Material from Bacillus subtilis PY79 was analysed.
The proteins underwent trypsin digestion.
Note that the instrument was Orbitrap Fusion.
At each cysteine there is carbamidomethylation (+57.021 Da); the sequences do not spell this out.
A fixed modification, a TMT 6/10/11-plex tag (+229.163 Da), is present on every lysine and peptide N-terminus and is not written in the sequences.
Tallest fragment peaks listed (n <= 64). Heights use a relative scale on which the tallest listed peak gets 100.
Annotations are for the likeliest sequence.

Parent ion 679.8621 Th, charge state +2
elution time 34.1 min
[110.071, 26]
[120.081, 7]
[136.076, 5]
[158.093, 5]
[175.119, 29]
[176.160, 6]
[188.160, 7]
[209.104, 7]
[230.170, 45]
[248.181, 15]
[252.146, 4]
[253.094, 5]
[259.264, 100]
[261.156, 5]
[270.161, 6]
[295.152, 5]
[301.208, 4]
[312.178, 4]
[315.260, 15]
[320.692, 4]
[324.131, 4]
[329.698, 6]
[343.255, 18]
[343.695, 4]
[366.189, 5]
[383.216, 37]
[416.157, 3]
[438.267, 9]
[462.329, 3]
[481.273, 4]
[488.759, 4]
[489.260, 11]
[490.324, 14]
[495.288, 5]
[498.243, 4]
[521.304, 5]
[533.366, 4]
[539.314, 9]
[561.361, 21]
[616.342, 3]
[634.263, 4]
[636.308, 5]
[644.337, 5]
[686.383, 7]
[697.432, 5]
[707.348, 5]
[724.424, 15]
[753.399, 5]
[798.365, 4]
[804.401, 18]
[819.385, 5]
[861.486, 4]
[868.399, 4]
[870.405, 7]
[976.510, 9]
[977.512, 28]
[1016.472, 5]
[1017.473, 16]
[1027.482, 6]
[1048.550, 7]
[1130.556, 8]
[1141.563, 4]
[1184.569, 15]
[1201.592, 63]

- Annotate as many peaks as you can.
  230.170 intact tag, 383.216 y3, 175.119 y1, 110.071 Imm-H, 561.361 b3, 343.255 b1, 724.424 b4, 315.260 a1, 490.324 b2, 976.510 b6, 120.081 Imm-F, 366.189 y3-NH3, 295.152 y2-NH3, 1016.472 y8, 136.076 Imm-Y, 158.093 y1-NH3, 488.759 b6 2+, 312.178 y2, 798.365 y6, 498.243 y4, 533.366 a3, 324.131 int HDA, 861.486 b5, 416.157 int YHD, 462.329 a2

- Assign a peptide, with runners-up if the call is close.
  LFAYHDAHR (confidence 0.99)

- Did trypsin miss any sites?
  No, none.

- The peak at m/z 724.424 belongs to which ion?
  That peak, m/z 724.424, is b4: the first 4 residues (LFAY), charge 1+.

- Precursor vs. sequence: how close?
  The theoretical value, m/z 679.8620, yields a relative error of +0.2 ppm.

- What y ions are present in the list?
  y1, y2, y3, y4, y6 and y8.